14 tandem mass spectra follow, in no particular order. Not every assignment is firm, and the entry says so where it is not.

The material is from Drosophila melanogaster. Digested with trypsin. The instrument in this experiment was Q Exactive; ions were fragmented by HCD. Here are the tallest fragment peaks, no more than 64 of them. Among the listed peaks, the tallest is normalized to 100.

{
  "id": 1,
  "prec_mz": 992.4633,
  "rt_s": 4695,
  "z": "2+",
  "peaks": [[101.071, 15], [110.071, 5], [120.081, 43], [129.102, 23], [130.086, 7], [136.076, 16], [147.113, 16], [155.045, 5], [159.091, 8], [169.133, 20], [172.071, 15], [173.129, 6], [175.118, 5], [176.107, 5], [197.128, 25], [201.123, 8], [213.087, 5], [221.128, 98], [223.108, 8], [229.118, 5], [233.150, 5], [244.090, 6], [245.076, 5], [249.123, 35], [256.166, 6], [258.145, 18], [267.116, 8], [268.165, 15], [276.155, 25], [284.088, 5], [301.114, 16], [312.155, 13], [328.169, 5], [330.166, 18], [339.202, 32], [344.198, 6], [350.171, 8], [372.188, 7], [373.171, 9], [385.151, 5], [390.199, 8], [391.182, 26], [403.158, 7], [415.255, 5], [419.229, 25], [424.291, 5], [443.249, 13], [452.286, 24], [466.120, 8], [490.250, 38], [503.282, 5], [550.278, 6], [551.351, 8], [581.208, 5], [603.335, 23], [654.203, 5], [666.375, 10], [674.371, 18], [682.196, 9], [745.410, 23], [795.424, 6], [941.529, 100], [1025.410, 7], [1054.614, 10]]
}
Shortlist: no reliable match
Neutral mass: 1982.912 Da

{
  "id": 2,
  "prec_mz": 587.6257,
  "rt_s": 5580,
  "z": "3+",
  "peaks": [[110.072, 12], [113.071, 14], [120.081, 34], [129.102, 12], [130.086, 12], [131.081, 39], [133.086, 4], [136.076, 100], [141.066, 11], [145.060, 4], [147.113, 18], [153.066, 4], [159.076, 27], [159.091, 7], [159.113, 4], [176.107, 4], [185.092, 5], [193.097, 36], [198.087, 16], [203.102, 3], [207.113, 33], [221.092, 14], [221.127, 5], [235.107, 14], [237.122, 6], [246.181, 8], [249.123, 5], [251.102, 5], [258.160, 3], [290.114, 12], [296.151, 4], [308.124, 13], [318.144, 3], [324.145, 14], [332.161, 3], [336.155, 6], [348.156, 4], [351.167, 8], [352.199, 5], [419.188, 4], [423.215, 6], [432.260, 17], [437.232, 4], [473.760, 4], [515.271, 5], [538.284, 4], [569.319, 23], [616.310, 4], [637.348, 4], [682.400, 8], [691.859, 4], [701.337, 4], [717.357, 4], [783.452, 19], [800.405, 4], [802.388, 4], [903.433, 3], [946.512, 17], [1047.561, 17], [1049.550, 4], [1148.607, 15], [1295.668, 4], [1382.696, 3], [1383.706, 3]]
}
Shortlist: unassigned
Neutral mass: 1759.855 Da

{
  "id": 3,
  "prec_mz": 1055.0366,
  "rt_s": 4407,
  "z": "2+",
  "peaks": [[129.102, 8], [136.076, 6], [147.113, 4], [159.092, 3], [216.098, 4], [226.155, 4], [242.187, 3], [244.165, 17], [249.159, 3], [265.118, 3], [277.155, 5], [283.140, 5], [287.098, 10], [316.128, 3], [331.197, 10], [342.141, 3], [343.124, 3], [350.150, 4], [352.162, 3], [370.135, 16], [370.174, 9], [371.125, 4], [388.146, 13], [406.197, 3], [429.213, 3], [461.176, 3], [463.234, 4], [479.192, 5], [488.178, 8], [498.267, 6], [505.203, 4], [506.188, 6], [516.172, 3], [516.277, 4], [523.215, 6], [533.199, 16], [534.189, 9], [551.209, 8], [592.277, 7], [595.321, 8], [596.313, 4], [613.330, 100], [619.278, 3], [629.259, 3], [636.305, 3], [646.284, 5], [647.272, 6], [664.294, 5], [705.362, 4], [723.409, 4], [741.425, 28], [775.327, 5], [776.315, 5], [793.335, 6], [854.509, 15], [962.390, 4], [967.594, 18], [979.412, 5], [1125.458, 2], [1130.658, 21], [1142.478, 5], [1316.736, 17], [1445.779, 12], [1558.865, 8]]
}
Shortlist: no reliable match
Neutral mass: 2108.059 Da

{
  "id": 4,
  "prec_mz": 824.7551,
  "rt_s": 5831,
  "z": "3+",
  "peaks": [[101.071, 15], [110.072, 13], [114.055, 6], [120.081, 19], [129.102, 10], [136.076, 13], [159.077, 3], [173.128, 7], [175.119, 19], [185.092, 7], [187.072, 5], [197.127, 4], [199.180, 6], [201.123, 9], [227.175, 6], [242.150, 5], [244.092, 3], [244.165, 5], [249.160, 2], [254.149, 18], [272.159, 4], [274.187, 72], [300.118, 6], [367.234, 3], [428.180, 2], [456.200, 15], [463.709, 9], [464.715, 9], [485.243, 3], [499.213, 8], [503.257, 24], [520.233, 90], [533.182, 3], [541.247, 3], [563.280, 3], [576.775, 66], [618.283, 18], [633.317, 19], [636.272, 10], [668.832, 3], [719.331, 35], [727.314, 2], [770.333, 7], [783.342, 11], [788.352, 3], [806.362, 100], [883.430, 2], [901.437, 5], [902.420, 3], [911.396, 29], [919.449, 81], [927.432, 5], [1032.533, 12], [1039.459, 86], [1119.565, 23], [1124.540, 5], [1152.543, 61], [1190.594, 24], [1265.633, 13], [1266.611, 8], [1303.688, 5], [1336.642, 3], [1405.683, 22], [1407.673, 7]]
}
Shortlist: unassigned
Neutral mass: 2471.243 Da

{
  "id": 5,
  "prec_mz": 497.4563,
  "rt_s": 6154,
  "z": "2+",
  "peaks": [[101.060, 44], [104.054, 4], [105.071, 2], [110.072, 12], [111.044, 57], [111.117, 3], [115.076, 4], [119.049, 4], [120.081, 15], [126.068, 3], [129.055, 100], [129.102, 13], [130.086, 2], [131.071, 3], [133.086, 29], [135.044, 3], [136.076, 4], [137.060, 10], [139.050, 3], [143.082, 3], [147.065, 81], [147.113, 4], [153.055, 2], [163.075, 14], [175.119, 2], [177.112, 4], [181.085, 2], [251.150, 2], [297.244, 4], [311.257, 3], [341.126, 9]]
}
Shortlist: unknown
Neutral mass: 992.898 Da

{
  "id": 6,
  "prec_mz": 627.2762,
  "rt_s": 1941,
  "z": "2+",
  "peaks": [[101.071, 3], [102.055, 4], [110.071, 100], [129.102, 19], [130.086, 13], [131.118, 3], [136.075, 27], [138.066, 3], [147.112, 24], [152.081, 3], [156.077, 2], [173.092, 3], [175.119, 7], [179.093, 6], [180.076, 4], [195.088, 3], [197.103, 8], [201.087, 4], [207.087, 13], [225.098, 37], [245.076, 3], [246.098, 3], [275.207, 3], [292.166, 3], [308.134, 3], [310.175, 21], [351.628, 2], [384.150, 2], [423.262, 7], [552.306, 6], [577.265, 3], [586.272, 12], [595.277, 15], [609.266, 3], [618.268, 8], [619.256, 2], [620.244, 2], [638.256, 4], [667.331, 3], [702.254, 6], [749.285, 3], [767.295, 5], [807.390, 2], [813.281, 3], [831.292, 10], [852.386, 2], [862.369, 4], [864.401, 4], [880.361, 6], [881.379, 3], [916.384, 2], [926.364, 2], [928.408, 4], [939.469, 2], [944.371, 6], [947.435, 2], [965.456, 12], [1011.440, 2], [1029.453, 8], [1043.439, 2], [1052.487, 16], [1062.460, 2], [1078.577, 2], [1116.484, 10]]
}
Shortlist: not identified
Neutral mass: 1252.538 Da

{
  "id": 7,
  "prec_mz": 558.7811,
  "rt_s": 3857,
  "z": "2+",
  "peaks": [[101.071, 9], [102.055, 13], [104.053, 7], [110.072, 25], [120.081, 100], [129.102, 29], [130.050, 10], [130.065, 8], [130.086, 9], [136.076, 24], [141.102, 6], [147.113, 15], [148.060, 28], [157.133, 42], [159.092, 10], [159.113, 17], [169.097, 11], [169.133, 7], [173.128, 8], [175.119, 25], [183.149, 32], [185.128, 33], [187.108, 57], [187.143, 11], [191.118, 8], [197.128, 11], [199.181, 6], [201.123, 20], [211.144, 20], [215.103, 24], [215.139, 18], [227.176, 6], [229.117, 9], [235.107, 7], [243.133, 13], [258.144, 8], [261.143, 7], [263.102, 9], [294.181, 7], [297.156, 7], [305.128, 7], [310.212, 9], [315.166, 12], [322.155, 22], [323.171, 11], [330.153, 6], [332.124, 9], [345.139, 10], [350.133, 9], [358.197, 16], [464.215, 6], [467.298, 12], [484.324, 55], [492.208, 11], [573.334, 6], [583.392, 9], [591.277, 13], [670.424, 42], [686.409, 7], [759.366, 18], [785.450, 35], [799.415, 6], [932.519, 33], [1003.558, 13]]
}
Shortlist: unknown
Neutral mass: 1115.548 Da

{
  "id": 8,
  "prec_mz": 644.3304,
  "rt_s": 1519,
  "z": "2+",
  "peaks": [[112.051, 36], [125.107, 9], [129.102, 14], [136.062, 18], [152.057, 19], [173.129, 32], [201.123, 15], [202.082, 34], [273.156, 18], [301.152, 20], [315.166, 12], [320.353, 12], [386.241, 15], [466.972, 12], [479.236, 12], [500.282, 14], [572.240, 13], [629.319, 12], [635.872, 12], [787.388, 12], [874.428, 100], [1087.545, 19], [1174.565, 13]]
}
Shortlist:
- LSGGVSSAEQQPK (confident, 99%)
Molecular formula: C53H90N16O21 | Precursor error: -0.3 ppm | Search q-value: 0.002 | Neutral mass: 1286.646 Da
Labelled peaks:
m/z 129.102: y1-H2O
m/z 173.129: a2
m/z 201.123: b2
m/z 202.082: int SGG
m/z 301.152: int SGGV
m/z 315.166: b4
m/z 500.282: y4
m/z 629.319: y5
m/z 787.388: y7
m/z 874.428: y8
m/z 1087.545: y11
m/z 1174.565: y12

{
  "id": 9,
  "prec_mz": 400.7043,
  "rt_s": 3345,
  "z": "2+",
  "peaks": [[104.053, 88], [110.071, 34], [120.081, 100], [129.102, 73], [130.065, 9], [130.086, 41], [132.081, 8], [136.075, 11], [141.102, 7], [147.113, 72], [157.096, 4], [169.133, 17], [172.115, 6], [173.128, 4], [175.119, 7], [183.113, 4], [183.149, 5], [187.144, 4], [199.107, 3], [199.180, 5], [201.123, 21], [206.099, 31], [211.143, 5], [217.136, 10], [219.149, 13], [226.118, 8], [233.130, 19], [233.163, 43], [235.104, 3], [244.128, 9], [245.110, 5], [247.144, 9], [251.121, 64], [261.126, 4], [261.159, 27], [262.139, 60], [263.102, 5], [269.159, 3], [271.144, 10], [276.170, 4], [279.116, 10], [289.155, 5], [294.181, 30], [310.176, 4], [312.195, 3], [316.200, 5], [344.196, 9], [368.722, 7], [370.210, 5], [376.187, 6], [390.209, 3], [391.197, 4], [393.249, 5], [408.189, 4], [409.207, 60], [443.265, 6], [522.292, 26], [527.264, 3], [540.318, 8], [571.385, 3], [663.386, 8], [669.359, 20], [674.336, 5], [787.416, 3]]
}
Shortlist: unassigned
Neutral mass: 799.394 Da

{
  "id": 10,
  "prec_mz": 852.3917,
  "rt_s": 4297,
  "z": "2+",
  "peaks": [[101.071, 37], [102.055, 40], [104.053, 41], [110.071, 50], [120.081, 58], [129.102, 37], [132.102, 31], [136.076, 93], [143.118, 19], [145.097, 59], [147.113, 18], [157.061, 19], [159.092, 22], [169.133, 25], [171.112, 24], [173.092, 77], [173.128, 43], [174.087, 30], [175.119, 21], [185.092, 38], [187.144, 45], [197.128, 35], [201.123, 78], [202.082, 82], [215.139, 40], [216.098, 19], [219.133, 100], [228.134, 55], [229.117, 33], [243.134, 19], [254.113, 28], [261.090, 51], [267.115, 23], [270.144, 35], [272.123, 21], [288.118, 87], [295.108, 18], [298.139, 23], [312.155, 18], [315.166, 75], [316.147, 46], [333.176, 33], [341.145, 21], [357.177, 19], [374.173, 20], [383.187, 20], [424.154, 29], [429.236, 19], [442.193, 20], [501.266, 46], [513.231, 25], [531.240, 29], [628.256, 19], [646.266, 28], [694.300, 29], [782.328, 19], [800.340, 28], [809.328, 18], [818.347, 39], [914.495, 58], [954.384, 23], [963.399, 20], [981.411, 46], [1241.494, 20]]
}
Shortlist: no confident match
Neutral mass: 1702.769 Da

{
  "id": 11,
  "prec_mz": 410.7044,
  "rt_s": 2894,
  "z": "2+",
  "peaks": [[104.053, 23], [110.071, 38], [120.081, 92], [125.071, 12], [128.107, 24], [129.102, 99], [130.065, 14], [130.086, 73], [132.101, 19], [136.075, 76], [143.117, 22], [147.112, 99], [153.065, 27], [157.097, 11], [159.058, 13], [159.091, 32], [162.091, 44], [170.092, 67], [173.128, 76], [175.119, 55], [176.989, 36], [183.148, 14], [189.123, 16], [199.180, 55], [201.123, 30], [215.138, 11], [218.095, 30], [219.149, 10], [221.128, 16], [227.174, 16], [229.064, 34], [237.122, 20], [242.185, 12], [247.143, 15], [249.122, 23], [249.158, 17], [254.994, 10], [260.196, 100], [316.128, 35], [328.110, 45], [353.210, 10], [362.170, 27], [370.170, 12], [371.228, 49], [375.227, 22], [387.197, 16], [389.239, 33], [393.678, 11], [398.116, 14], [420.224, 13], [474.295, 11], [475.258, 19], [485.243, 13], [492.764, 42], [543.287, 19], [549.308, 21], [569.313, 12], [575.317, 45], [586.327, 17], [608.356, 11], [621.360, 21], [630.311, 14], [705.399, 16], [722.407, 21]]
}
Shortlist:
- TTDENLK (unlikely, 30%)
Neutral mass: 819.394 Da
Labelled peaks:
m/z 129.102: y1-H2O
m/z 130.086: y1-NH3
m/z 147.112: y1
m/z 242.185: y2-H2O
m/z 260.196: y2

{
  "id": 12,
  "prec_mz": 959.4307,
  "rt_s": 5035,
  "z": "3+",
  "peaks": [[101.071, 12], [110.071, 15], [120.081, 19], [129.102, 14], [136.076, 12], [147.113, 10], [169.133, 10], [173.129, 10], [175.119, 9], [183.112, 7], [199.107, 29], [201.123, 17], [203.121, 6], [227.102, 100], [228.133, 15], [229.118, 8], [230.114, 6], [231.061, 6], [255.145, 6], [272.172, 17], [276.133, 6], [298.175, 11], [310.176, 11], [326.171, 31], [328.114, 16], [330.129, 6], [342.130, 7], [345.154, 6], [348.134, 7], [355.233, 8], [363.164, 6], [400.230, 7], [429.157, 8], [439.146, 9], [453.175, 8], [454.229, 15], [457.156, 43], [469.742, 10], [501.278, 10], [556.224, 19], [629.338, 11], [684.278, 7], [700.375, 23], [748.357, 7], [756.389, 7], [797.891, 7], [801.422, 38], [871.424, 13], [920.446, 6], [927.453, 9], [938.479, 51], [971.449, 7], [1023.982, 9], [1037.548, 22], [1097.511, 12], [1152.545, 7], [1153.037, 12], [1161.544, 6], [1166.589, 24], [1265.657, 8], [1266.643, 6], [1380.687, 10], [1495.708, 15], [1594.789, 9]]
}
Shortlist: not identified
Neutral mass: 2875.270 Da

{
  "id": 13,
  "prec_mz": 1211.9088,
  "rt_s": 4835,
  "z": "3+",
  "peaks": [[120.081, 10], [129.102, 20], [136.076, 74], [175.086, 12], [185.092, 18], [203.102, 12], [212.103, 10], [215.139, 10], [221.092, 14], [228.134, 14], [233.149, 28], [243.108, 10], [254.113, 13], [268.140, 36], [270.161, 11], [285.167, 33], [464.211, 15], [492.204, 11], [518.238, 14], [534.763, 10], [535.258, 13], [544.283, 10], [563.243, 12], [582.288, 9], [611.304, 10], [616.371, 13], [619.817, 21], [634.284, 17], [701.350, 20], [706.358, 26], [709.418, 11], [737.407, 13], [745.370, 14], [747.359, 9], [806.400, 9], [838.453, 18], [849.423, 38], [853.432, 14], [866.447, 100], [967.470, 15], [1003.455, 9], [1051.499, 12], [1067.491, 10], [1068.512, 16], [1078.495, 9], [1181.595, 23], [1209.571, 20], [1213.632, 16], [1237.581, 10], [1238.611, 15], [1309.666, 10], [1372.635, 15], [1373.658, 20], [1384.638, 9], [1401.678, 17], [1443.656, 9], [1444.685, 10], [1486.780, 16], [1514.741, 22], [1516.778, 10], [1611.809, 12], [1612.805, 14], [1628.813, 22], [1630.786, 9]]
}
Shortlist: unassigned
Neutral mass: 3632.705 Da

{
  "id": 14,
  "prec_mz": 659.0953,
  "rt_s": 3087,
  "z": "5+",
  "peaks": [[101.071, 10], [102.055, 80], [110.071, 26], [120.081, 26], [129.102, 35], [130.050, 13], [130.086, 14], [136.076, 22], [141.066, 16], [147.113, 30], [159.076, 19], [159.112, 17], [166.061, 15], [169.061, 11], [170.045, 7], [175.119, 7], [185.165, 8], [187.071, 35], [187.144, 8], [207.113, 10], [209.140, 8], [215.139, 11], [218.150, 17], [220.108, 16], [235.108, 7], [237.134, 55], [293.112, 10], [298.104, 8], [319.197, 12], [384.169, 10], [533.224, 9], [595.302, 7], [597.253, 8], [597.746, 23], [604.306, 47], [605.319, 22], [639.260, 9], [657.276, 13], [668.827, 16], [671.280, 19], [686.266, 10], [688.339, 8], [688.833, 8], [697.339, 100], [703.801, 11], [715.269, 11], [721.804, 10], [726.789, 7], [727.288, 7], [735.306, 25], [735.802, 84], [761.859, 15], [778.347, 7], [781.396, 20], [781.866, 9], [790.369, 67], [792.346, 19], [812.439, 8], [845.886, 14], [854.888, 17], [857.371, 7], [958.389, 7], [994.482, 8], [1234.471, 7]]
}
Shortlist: not identified
Neutral mass: 3290.440 Da